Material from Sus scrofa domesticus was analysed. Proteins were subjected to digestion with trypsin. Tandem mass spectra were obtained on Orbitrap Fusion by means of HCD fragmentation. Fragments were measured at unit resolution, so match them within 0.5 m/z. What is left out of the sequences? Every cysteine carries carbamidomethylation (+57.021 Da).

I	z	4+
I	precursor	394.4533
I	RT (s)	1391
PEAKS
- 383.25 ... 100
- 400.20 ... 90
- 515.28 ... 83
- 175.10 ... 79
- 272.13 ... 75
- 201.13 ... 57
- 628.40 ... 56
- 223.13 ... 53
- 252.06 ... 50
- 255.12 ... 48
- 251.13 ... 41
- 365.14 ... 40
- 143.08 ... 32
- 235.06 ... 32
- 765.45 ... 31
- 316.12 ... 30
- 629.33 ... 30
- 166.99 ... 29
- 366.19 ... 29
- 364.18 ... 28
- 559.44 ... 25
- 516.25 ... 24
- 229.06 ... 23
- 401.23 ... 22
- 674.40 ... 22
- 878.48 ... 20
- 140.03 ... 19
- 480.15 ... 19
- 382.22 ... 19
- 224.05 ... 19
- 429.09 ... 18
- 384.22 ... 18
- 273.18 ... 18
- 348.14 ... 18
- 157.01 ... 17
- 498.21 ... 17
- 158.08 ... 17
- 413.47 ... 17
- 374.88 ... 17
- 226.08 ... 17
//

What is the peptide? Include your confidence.
NSMNHIIHIDQPR
Match probability: 99%
Could also be: none

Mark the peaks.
{"157.01": "y1-H2O", "175.10": "y1", "272.13": "y2", "316.12": "b3-NH3", "382.22": "y3-H2O", "383.25": "y6++", "400.20": "y3", "401.23": "y3 M+1", "429.09": "b4-H2O", "498.21": "y4-NH3", "515.28": "y4", "516.25": "y4 M+1", "628.40": "y5", "629.33": "y5 M+1", "765.45": "y6", "878.48": "y7"}

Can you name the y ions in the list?
y1, y2, y3, y4, y5, y6 and y7.

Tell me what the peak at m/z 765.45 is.
Ion: y6. m/z: 765.45. Corresponds to the last 6 residues (HIDQPR), charge 1+.

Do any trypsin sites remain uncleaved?
No missed cleavages.